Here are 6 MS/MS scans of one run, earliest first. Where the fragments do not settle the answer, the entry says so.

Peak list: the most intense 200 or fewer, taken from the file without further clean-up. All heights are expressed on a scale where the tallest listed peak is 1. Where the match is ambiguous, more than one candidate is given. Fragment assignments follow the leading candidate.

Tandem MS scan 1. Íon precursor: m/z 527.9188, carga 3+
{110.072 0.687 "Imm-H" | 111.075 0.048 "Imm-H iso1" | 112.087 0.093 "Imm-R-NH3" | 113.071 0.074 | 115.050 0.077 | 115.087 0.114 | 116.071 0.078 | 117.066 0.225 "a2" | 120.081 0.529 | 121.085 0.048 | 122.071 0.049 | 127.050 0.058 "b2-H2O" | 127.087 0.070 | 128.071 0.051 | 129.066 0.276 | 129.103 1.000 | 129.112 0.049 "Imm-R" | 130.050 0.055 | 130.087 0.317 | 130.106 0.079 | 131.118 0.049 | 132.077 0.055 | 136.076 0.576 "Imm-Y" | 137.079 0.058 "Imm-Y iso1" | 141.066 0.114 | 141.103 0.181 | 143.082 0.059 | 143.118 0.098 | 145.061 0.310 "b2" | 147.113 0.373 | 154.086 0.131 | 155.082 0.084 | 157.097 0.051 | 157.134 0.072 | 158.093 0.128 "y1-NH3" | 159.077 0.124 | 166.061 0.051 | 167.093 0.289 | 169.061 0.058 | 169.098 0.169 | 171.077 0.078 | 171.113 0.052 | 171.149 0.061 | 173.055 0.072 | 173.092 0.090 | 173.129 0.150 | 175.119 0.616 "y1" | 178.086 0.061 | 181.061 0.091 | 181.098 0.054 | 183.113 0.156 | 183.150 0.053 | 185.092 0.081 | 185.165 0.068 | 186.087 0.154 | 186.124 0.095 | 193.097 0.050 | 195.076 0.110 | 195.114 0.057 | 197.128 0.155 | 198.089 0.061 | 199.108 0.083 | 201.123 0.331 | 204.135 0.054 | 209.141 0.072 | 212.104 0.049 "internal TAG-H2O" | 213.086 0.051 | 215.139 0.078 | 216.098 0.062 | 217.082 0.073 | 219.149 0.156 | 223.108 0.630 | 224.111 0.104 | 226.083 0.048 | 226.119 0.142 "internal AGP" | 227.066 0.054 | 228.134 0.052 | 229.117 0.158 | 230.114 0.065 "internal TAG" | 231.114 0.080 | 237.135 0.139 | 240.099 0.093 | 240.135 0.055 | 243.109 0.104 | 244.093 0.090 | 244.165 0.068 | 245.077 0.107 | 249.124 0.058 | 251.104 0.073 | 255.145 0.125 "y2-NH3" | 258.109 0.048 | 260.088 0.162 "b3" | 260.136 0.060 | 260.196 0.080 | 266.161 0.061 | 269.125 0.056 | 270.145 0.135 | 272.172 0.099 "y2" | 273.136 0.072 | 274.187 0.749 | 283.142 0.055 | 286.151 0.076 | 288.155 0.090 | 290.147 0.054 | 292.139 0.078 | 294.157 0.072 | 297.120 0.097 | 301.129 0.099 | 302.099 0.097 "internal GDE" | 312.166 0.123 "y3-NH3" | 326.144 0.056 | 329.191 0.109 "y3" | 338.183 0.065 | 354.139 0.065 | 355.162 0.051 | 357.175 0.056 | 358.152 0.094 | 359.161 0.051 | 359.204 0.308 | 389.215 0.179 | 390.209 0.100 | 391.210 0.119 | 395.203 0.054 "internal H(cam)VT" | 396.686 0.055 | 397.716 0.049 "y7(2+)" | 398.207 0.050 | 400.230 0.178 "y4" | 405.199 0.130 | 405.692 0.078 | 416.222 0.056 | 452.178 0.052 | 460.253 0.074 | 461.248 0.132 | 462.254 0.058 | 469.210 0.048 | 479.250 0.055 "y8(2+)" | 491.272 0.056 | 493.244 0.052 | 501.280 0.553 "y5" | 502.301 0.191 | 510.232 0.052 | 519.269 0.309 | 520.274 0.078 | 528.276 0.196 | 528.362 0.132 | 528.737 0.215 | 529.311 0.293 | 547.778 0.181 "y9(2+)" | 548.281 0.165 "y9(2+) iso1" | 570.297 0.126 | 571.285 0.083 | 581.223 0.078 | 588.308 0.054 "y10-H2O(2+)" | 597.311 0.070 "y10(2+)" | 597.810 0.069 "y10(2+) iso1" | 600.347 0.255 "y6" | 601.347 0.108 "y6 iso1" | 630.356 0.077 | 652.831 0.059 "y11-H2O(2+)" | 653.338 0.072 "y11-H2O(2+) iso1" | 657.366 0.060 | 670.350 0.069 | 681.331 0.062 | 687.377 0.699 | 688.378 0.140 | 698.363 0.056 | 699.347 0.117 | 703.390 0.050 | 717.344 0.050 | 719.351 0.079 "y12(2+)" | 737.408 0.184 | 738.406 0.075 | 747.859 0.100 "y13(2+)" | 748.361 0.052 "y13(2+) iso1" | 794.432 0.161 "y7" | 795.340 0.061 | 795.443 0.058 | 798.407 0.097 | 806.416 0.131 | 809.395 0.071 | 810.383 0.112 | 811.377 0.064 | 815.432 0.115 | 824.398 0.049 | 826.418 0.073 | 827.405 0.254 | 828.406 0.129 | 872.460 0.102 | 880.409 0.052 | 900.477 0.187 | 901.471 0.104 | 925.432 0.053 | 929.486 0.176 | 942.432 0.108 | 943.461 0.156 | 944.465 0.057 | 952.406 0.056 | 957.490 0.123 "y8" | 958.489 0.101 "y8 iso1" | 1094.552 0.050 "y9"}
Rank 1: SGDEVHYH(cam)VTAGPR
Confidence: speculative
Other possibilities: SGDEVH(cam)YHVTAGPR, speculative; SGDE(cam)VHYHVTAGPR, speculative
Observed mass: 1580.735 Da

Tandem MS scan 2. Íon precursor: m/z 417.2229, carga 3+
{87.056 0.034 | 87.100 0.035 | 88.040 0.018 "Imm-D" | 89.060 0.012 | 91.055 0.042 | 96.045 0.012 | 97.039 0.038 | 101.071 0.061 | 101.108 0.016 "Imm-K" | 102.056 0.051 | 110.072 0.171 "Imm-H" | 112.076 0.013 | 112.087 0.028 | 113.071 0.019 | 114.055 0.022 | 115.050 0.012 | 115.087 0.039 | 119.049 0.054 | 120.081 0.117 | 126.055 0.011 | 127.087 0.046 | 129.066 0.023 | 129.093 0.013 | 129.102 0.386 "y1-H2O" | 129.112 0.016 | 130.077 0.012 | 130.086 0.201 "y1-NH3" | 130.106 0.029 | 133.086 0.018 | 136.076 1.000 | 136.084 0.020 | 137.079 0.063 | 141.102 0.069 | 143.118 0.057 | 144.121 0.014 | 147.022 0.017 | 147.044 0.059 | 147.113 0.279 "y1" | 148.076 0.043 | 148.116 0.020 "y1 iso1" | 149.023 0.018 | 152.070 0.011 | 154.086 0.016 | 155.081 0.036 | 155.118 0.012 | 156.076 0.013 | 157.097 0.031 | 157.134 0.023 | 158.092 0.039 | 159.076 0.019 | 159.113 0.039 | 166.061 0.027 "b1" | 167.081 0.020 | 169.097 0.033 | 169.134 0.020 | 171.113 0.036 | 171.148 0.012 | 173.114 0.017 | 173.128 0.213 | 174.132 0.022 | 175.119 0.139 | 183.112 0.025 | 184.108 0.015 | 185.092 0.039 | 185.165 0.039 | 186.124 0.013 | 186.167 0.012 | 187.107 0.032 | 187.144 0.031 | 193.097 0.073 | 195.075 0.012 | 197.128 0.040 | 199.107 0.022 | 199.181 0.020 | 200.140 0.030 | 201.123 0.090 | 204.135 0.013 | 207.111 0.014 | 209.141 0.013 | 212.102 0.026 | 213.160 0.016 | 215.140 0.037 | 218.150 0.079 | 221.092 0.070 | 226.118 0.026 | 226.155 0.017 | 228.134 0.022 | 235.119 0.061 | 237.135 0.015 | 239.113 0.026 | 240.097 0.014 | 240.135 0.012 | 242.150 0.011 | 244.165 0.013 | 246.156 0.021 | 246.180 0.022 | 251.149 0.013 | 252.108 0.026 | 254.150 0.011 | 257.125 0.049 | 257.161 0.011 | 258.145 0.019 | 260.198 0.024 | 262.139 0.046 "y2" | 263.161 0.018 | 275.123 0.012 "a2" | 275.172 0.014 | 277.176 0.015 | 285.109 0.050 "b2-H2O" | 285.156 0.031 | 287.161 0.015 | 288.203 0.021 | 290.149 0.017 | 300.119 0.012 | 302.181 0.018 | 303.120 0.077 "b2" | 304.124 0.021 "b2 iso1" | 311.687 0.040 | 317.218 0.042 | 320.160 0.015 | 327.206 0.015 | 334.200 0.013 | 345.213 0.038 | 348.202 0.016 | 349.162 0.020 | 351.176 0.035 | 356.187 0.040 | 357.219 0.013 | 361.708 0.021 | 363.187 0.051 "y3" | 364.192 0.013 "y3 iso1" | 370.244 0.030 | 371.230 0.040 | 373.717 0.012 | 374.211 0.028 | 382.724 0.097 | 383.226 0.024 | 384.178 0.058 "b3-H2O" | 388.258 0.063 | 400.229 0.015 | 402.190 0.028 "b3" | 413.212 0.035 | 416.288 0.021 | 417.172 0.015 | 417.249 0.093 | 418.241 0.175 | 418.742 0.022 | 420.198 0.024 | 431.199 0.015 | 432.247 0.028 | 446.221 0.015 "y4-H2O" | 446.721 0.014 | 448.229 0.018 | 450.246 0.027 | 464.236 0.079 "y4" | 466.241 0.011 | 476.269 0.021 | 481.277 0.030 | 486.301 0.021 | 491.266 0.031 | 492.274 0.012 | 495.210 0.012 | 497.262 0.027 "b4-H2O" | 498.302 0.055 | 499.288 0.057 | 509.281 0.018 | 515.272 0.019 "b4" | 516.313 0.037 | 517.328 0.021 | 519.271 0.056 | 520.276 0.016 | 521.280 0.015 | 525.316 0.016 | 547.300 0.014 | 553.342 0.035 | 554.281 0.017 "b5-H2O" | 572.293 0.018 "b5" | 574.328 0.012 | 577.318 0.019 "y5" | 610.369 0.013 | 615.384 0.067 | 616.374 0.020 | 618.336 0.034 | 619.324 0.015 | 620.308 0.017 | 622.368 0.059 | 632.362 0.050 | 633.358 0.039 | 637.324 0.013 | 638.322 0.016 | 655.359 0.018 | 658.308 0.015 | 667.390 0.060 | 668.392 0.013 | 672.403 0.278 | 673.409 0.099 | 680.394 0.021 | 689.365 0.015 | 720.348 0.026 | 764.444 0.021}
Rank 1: (fo)-HHVLGTITTDK
Confidence: good
Observed mass: 1248.647 Da

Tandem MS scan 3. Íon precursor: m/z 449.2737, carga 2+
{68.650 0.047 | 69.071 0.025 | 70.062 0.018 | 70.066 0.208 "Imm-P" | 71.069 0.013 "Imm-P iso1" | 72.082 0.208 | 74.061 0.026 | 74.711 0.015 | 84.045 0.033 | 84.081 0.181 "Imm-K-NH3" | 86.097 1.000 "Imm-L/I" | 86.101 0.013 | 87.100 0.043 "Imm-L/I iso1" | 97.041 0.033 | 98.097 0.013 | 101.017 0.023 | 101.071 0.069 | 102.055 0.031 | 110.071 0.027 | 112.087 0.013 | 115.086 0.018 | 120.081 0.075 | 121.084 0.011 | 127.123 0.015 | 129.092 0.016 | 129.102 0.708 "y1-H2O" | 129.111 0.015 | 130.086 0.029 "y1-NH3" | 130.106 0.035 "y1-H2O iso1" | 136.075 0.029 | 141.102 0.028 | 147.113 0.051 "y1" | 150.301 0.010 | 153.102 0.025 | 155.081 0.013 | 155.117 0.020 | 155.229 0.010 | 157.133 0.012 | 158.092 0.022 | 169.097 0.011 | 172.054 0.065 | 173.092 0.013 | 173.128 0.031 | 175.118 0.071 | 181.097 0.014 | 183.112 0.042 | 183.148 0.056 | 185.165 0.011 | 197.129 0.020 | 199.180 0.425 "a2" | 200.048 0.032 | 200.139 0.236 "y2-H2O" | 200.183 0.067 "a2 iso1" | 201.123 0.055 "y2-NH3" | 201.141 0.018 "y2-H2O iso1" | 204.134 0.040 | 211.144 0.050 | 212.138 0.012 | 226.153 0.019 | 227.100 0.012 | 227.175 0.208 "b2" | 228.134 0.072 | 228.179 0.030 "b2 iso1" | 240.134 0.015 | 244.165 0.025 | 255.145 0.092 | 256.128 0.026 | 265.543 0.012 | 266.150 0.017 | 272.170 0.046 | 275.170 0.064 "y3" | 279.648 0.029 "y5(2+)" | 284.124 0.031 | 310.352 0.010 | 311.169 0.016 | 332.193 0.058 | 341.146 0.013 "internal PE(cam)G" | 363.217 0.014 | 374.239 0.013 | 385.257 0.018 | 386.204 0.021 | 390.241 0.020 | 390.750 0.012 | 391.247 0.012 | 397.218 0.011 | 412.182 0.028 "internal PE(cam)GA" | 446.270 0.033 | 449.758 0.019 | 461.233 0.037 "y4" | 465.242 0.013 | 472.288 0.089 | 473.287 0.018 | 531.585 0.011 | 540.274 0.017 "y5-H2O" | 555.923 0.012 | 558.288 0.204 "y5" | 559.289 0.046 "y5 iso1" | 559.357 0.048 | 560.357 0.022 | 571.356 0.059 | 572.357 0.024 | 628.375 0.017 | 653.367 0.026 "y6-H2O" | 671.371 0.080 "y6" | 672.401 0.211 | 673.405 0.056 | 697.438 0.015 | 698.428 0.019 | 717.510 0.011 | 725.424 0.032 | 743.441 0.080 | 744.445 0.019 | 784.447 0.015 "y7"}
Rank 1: IILPE(cam)GAK
Confidence: fair
Observed mass: 896.533 Da

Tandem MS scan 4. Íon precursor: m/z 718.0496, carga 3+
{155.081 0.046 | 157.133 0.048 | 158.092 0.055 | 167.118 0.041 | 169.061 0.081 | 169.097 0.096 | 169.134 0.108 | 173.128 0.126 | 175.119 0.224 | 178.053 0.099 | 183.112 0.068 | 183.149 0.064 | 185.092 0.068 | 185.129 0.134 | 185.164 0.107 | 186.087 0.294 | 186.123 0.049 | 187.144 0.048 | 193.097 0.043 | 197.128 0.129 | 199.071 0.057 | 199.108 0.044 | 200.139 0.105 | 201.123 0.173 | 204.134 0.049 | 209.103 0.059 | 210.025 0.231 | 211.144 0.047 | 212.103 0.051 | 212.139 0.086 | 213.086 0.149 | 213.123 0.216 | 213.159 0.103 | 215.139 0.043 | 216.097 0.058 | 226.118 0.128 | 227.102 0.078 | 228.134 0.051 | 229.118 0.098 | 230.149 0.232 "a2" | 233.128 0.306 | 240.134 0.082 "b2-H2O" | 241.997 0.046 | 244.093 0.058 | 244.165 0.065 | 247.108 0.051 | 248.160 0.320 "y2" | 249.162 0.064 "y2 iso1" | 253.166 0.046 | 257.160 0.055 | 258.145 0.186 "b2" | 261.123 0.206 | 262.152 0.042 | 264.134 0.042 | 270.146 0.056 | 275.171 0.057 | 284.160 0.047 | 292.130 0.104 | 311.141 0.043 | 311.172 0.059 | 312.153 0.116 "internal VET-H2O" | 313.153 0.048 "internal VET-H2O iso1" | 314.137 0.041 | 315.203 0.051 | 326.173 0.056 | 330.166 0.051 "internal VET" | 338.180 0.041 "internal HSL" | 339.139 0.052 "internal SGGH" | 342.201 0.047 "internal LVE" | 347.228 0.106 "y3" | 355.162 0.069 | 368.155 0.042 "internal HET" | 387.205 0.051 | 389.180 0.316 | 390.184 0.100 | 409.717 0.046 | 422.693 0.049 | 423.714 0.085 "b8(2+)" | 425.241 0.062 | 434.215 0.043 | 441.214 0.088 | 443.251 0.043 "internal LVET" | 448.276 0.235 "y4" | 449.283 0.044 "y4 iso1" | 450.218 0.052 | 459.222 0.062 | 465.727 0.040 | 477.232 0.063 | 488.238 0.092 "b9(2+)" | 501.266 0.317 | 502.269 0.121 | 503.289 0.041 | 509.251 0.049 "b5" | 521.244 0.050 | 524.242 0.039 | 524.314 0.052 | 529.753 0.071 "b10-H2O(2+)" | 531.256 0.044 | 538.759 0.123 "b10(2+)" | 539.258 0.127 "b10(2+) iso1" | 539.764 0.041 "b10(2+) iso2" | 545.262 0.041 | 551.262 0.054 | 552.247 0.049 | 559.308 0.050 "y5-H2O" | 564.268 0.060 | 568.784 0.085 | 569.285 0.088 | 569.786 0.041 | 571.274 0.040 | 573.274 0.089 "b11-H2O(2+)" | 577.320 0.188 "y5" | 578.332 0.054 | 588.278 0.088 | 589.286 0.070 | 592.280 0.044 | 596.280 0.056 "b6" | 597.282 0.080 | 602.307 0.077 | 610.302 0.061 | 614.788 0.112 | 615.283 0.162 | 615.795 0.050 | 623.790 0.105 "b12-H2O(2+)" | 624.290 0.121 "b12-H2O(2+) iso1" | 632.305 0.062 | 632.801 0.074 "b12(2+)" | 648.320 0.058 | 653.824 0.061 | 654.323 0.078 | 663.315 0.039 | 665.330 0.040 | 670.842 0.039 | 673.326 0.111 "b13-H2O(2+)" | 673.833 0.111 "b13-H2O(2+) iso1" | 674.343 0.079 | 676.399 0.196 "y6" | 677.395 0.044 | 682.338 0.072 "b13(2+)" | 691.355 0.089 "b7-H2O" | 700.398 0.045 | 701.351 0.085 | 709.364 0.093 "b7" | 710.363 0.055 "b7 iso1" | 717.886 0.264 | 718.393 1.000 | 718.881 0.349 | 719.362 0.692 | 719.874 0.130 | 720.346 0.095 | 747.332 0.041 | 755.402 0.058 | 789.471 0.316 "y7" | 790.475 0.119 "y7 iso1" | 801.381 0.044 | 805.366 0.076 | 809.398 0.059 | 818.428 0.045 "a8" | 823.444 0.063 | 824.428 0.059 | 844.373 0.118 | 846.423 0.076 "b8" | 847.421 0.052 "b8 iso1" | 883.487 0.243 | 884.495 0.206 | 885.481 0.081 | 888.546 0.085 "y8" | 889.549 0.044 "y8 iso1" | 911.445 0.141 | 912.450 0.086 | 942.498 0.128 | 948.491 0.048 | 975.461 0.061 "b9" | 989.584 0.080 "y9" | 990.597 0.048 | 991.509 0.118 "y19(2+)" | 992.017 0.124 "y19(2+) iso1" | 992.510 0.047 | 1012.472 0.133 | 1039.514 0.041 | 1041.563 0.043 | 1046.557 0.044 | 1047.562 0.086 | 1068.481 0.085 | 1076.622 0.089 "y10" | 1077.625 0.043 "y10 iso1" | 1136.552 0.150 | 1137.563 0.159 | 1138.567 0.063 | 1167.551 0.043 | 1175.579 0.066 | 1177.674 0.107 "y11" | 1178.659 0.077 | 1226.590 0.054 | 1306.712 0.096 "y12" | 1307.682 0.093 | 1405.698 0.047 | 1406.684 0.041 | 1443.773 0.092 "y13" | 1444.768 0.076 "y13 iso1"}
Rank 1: (cam)-LSGGHSLHETSTVLVETVTK
Confidence: tentative
Other possibilities: LSGGH(cam)SLHETSTVLVETVTK, speculative
Observed mass: 2151.127 Da

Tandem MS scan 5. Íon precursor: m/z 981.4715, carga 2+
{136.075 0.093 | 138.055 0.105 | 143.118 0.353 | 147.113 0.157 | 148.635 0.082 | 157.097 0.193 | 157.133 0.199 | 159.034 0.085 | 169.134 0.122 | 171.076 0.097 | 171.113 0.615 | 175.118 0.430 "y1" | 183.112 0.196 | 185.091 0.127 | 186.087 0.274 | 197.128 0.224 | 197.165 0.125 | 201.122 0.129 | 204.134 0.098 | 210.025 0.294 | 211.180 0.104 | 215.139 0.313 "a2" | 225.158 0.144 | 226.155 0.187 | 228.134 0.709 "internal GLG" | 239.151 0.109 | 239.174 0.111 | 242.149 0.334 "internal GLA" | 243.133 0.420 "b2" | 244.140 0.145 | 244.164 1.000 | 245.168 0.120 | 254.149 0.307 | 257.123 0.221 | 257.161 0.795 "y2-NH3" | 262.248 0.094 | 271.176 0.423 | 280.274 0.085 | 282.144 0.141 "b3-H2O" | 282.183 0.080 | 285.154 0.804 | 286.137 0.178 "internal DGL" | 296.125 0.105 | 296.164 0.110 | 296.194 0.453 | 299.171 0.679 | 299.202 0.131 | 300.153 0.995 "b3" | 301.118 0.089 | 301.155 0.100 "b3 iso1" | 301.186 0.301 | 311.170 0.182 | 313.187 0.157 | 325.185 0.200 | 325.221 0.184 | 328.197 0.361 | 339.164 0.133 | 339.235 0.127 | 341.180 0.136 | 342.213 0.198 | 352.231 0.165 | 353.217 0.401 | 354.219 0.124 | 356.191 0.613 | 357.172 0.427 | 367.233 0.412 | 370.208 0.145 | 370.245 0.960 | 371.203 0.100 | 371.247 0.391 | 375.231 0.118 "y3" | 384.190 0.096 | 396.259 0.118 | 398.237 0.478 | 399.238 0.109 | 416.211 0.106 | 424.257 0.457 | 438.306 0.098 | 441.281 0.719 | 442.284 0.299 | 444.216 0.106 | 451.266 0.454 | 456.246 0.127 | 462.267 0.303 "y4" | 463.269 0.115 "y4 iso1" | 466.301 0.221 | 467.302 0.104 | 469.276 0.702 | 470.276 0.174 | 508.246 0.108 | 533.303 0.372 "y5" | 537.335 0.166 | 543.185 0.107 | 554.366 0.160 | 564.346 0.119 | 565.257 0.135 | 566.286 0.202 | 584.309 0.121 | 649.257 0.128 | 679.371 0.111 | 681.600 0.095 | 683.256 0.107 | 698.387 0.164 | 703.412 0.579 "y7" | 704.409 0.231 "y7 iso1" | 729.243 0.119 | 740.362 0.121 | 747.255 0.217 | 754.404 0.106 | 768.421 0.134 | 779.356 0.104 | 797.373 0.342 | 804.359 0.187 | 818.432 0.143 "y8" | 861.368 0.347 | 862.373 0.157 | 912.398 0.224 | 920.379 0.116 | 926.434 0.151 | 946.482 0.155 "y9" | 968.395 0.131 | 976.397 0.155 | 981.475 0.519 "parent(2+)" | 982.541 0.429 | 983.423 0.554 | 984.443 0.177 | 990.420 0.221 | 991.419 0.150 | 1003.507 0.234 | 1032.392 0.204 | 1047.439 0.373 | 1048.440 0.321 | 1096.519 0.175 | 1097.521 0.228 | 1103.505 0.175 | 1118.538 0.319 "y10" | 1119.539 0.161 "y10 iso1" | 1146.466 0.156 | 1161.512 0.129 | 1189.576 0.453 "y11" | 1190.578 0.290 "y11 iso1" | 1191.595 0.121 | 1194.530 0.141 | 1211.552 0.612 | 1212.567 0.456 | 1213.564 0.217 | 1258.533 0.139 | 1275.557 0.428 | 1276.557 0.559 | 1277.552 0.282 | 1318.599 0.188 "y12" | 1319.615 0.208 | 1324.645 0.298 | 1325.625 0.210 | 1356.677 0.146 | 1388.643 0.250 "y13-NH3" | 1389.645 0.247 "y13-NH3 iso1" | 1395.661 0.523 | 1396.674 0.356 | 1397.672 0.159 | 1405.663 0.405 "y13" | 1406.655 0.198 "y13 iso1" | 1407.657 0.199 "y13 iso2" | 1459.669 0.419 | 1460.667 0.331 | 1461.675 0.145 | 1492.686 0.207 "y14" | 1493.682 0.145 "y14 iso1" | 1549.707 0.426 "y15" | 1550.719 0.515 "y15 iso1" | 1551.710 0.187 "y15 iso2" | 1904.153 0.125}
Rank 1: LEGLGSSEAD(cam)QDGLASTVR
Confidence: fair
Observed mass: 1960.928 Da

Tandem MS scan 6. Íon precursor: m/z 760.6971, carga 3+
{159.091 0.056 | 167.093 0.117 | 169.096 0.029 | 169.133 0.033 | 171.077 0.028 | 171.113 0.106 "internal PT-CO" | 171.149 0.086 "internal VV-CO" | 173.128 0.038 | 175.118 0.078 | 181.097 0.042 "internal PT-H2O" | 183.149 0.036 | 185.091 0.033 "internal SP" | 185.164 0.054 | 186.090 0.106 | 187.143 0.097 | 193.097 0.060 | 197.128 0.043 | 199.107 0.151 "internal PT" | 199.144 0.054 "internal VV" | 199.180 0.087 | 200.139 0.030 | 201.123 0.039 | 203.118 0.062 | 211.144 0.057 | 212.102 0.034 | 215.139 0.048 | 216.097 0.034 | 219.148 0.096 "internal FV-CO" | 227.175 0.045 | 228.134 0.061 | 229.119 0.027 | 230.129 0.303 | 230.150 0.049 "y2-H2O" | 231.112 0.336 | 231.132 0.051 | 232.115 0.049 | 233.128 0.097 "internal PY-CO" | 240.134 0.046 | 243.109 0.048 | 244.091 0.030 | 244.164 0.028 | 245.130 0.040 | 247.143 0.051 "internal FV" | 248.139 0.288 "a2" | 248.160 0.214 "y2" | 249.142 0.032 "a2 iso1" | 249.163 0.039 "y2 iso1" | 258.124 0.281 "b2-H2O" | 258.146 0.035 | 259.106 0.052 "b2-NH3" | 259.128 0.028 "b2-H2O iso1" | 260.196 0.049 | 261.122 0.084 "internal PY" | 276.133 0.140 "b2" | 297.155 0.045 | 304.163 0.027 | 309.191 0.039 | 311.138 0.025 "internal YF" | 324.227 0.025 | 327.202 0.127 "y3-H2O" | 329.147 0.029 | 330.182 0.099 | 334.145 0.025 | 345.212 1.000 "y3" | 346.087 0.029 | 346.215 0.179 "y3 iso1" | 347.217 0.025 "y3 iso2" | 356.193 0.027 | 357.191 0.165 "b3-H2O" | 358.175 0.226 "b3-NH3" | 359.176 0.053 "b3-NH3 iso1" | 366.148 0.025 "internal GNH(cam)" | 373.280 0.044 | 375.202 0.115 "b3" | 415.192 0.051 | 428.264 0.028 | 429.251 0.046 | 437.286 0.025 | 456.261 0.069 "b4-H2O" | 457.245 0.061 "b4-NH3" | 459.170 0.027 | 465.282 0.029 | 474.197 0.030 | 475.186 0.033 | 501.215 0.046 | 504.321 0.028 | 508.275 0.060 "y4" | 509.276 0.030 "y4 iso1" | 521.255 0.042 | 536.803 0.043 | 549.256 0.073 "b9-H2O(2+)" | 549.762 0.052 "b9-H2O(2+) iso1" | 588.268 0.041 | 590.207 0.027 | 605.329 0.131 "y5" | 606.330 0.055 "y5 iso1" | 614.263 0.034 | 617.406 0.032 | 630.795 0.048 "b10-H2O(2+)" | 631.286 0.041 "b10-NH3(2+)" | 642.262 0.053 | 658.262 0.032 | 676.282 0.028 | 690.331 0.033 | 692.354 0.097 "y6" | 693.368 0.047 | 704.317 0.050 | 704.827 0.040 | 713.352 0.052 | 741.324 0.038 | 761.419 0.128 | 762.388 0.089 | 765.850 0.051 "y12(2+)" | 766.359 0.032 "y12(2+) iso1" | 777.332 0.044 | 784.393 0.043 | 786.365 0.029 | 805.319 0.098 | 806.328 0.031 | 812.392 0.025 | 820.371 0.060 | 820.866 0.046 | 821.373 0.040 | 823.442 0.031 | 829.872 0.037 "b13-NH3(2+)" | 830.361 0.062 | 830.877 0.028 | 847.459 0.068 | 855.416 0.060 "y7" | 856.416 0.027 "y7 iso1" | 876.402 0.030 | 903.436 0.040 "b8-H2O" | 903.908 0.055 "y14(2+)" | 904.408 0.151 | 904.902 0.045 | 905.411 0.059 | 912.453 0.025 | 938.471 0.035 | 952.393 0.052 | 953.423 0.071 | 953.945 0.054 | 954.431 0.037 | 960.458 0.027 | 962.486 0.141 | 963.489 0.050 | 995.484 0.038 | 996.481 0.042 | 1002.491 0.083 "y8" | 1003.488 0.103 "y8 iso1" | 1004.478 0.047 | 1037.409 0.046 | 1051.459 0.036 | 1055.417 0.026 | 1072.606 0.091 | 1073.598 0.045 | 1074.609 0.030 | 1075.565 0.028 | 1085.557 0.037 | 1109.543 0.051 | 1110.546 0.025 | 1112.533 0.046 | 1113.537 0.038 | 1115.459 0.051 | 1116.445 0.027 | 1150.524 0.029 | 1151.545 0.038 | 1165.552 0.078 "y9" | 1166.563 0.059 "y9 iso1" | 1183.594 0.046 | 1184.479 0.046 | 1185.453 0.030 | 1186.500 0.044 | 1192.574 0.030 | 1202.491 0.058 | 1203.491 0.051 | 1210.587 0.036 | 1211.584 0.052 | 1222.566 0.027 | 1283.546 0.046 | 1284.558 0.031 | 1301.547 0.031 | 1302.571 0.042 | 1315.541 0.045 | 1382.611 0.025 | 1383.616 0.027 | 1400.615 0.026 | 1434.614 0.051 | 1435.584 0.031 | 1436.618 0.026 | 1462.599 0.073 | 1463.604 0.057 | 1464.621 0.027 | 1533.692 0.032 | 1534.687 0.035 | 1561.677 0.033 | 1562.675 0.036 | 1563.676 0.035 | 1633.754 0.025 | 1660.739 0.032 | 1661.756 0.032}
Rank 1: QFVVFEGNH(cam)YFYSPYPTK
Confidence: fair
Observed mass: 2279.069 Da

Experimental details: The material is from Homo sapiens. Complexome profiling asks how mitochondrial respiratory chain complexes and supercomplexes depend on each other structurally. Sample details: run type: fraction series; strain: 143B osteosarcoma-derived cybrid; genotype: lacking mitochondrial MT-CO1 (Cox1); extract: blue-native gel slice, in-gel tryptic digest; fraction: 30. The digesting enzyme was trypsin. Tandem mass spectra were obtained on Q Exactive by means of HCD fragmentation.